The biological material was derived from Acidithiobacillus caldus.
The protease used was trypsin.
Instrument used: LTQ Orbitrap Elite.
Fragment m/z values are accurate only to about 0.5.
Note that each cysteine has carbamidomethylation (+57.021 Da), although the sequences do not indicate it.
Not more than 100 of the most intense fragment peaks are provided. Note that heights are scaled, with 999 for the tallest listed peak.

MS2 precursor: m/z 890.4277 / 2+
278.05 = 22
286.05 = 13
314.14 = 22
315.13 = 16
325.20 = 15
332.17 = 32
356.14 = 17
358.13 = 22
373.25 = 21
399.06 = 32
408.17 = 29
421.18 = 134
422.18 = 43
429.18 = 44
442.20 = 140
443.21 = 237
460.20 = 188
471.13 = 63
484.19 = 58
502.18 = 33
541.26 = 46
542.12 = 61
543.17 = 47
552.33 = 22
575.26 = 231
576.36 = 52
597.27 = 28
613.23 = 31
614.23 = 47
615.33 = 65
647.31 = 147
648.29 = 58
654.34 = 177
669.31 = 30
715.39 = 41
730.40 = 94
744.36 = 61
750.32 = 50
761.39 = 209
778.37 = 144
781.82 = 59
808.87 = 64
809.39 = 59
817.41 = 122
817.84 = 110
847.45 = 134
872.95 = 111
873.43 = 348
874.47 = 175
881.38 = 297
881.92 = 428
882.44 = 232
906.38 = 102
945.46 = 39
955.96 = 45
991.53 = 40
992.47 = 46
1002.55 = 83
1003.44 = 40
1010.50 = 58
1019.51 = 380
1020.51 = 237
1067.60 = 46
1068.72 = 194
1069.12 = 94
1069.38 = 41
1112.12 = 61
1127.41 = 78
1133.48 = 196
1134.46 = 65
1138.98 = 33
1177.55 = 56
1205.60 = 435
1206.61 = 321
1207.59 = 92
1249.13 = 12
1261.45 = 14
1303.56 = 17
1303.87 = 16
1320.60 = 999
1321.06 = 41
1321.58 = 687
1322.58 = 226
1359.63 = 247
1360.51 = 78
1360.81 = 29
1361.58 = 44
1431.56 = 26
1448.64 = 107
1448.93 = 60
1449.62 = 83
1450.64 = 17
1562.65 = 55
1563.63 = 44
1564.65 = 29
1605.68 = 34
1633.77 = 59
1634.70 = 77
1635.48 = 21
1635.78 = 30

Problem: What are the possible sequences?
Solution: YTRPEMGALWDQNAK, 99%

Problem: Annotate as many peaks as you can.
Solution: 314.14 y3-H2O; 332.17 y3; 421.18 b3; 422.18 b3 13C; 442.20 y4-H2O; 443.21 y4-NH3; 460.20 y4; 575.26 y5; 576.36 y5 13C; 647.31 b5; 648.29 b5 13C; 744.36 y6-NH3; 750.32 a6; 761.39 y6; 778.37 b6; 817.41 b7-H2O; 874.47 y7; 881.38 parent-H2O²⁺; 906.38 b8; 945.46 y8; 991.53 a9; 1002.55 y9; 1003.44 y9 13C; 1019.51 b9; 1020.51 b9 13C; 1133.48 y10; 1134.46 y10 13C; 1177.55 a10; 1205.60 b10; 1206.61 b10 13C; 1303.56 b11-NH3; 1320.60 b11; 1359.63 y12; 1360.51 y12 13C; 1431.56 b12-NH3; 1448.64 b12; 1562.65 b13; 1563.63 b13 13C; 1633.77 b14

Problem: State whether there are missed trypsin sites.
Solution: No site was missed.

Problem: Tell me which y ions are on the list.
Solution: y3, y4, y5, y6, y7, y8, y9, y10 and y12.